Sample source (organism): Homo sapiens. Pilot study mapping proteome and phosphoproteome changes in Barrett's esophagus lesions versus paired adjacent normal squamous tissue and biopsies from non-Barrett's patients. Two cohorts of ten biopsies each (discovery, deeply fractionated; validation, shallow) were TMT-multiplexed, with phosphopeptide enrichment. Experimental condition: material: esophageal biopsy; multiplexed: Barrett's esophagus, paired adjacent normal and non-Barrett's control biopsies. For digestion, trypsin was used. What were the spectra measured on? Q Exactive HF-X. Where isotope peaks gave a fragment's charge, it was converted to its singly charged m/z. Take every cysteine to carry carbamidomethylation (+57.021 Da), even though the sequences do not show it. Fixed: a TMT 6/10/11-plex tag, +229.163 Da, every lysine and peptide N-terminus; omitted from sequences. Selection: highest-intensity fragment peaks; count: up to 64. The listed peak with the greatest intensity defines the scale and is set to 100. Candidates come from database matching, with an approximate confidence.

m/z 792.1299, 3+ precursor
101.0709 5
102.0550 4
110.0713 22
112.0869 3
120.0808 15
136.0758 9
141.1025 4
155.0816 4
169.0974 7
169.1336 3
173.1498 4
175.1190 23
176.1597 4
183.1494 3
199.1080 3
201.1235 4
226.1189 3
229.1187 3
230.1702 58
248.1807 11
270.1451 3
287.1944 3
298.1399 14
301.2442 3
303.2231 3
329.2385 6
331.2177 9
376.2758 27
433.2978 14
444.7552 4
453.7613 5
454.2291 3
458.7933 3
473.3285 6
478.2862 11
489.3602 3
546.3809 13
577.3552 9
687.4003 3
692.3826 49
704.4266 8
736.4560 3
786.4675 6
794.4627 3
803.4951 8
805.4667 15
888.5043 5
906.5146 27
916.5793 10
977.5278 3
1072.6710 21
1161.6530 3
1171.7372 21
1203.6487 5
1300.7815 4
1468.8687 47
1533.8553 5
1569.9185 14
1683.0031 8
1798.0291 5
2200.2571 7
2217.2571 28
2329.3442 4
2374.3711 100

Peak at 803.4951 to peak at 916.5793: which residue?
They sit 113.0842 apart, and that matches leucine or isoleucine (L/I) (residue mass 113.0841).

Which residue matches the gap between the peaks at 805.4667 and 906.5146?
Peak-to-peak difference 101.0479; matches threonine (T), residue mass 101.0477.

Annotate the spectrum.
175.1190 → y1
704.4266 → y4
803.4951 → y5
916.5793 → y6
458.7933 → y6²⁺
1072.6710 → y8
1171.7372 → y9
1300.7815 → y10
1468.8687 → y12
1569.9185 → y13
1683.0031 → y14
1798.0291 → y15
331.2177 → b1
478.2862 → b2
577.3552 → b3
692.3826 → b4
805.4667 → b5
906.5146 → b6
1203.6487 → b9
2200.2571 → b17
687.4003 → y4-NH3
888.5043 → b6-H2O
303.2231 → a1
2374.3711 → p
141.1025 → int(PA-CO)
169.0974 → int(PA)
199.1080 → int(TP)
201.1235 → int(N(+0.98)I-CO)
229.1187 → int(N(+0.98)I)
270.1451 → int(TPA)
298.1399 → int(PAE)
454.2291 → int(PAEVG)
102.0550 → immonium E
112.0869 → immonium R-NH3
120.0808 → immonium F
230.1702 → cleaved tag

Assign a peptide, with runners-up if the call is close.
1) TFVN(+0.98)ITPAEVGVLVGKDR (99%)

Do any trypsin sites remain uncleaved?
1 missed, following K16.

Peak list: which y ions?
y1, y4, y5, y6, y8, y9, y10, y12, y13, y14 and y15.

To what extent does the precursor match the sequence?
The calculated m/z equals 792.1297; accordingly, the error equals +0.2 ppm.